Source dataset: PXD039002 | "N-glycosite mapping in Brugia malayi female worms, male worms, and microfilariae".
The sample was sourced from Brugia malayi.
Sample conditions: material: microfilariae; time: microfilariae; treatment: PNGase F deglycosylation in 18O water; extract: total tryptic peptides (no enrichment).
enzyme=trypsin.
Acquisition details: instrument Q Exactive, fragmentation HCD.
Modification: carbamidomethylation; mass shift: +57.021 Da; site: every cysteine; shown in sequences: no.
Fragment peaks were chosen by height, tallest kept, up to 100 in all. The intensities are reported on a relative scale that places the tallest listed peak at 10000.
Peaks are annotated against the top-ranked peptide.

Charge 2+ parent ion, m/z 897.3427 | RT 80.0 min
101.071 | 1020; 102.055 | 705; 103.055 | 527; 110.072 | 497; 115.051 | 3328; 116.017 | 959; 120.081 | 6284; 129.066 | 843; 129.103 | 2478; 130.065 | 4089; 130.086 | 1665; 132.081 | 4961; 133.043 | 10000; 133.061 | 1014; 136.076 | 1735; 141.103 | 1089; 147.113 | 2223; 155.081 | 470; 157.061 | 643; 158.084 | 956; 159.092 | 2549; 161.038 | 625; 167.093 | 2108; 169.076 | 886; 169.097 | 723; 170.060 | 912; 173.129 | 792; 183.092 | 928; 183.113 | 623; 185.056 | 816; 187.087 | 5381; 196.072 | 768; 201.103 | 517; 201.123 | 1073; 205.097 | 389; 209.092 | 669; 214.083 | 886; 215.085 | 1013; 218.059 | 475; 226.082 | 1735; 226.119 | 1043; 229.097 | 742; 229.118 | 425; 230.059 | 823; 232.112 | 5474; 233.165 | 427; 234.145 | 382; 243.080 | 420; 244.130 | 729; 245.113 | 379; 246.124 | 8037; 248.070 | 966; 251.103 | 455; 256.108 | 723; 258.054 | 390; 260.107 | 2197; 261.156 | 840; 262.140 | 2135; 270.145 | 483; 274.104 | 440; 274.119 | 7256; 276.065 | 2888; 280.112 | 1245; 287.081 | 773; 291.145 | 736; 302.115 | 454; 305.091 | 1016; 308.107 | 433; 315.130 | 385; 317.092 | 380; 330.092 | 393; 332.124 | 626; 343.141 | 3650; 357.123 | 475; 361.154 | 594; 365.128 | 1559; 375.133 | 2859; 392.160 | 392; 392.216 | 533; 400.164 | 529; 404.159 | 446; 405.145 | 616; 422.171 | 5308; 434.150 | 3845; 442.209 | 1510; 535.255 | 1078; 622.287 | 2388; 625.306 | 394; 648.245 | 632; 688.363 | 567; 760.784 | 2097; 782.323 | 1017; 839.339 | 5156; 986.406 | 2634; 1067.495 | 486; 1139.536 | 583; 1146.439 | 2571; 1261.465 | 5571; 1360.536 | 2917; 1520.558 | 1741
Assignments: 120.081 (imm. F), 129.103 (y1-H2O), 130.086 (y1-NH3), 133.043 (imm. C(cam)), 147.113 (y1), 159.092 (imm. W), 173.129 (int. SL-CO), 183.113 (int. SL-H2O), 201.123 (int. SL), 205.097 (int. FG), 218.059 (int. GC), 230.059 (int. CS-H2O), 232.112 (int. CV-CO), 244.130 (y2-H2O), 245.113 (y2-NH3), 246.124 (a2), 248.070 (int. CS), 256.108 (b2-H2O), 260.107 (int. CV), 262.140 (y2), 274.119 (b2), 276.065 (int. DC), 280.112 (int. CF-CO), 287.081 (int. GCS-H2O), 305.091 (int. GCS), 308.107 (int. CF), 343.141 (int. CSL-H2O), 361.154 (int. CSL), 365.128 (int. CFG), 375.133 (int. CVD), 404.159 (y3-H2O), 405.145 (y3-NH3), 422.171 (y3), 434.150 (b3), 535.255 (y4), 622.287 (y5), 648.245 (b5), 760.784 (y12++), 782.323 (y6), 839.339 (y7), 986.406 (y8), 1146.439 (y9), 1261.465 (y10), 1360.536 (y11), 1520.558 (y12)
ID: SWCVDCFGCSLCDK (0.99)
Chemical formula: C73H108N20O25S4
Theoretical neutral mass: 1792.6677 Da
Precursor mass error: +1.7 ppm
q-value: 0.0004
From protein: LIM domain-containing protein (Bma-unc-97, A0A0J9XMT5)
Location: 284-297
Observed mass: 1792.671 Da